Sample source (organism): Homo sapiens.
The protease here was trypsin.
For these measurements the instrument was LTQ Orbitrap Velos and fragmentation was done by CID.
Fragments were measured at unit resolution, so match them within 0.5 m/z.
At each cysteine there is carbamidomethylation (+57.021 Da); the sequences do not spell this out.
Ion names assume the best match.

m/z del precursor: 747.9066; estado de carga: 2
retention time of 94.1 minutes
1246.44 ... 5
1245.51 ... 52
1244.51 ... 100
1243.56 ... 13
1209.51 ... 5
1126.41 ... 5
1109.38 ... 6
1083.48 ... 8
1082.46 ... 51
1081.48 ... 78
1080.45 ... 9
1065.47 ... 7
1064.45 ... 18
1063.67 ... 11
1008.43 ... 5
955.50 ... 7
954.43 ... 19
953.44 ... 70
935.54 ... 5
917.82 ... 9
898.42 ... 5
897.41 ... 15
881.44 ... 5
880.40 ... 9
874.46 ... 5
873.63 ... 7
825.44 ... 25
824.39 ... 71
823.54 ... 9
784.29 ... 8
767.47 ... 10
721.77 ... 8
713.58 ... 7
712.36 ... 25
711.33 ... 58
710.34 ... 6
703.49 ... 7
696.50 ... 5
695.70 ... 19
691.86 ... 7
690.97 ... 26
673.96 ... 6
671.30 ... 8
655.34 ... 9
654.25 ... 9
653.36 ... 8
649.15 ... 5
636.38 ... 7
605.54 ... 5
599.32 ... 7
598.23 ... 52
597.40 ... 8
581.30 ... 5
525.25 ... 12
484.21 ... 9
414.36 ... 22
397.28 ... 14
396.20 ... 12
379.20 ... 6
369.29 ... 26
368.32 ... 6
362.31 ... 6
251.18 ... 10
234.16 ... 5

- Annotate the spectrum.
  369.29 = y3 +IAR(+10.01), 484.21 = y4 +D, 598.23 = y5 +N, 711.33 = y6 +I, 824.39 = y7 +L, 953.44 = y8 +E, 1081.48 = y9 +Q, 1244.51 = y10 +Y, 690.97 = y11++ +K(+8.01), 251.18 = b2 +NK(+8.01), 671.30 = b5 +YQE, 784.29 = b6 +L, 897.41 = b7 +I, 1126.41 = b9 +ND, 581.30 = y5-NH3, 935.54 = y8-H2O, 1064.45 = y9-NH3, 234.16 = b2-NH3, 396.20 = b3-H2O, 525.25 = b4-NH3, 653.36 = b5-H2O, 654.25 = b5-NH3, 880.40 = b7-NH3, 1109.38 = b9-NH3, 599.32 = y5 13C, 712.36 = y6 13C, 825.44 = y7 13C, 881.44 = b7-NH3 13C, 898.42 = b7 13C, 954.43 = y8 13C, 1065.47 = y9-NH3 13C, 1082.46 = y9 13C, 1245.51 = y10 13C

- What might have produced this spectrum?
  NK(+8.01)YQELINDIAR(+10.01) (0.99)

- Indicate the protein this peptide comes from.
  Ras GTPase-activating-like protein IQGAP1 (IQGAP1, P46940), residues 1476 to 1487.

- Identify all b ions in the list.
  b2, b5, b6, b7 and b9.